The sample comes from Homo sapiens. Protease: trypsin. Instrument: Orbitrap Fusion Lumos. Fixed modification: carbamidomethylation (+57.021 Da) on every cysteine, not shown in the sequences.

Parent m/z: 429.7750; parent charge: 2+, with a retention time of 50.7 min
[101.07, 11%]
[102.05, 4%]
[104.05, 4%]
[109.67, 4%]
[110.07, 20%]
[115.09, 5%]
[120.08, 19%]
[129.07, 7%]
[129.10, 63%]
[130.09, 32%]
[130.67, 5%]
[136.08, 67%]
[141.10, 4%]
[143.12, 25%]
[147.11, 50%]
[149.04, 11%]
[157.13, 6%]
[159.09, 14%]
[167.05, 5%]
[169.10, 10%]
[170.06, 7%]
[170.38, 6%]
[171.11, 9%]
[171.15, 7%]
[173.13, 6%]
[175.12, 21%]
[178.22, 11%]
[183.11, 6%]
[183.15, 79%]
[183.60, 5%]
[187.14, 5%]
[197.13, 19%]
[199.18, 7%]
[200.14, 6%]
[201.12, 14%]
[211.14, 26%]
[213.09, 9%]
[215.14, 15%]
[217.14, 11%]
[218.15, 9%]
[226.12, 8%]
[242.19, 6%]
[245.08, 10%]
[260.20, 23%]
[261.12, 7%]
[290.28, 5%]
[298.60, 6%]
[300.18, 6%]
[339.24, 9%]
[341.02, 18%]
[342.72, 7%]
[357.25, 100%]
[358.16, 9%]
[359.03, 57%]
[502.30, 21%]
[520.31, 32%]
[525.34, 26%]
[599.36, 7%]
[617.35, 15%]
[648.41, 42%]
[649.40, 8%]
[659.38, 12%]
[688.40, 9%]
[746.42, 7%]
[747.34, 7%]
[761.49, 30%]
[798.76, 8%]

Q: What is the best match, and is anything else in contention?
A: PIKYPLK
Match probability: 99%

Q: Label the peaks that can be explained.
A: y3+ = 357.25 | a2+ = 183.15 | imm. Y = 136.08 | y1-H2O+ = 129.10 | y1+ = 147.11 | y5+ = 648.41 | y4+ = 520.31 | y1-NH3+ = 130.09 | y6+ = 761.49 | b2+ = 211.14 | y2+ = 260.20 | b4+ = 502.30 | b3+ = 339.24 | b5+ = 599.36 | internal YP = 261.12 | b5++ = 300.18 | y2-H2O+ = 242.19

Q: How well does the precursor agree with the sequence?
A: The m/z calculates to 429.7760, so the error is -2.4 ppm.